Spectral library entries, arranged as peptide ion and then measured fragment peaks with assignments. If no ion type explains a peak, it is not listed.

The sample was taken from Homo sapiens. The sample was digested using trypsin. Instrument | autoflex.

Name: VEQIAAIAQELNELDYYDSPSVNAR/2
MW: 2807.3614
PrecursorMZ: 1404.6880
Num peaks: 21
360.196 24 y3
459.267 5 y4
470.261 9 b4
523.287 5 b5-H2O
541.301 15 b5
595.315 5 b6-NH3
612.332 29 b6
643.349 100 y6
725.418 56 b7
730.381 53 y7
779.426 5 b8-NH3
796.454 47 b8
845.409 44 y8
924.510 13 b9
1008.473 48 y9
1053.549 13 b10
1166.650 4 b11
1171.548 5 y10
1286.552 17 y11
1395.684 15 precursor-H2O++
1642.747 13 y14
How sure: confident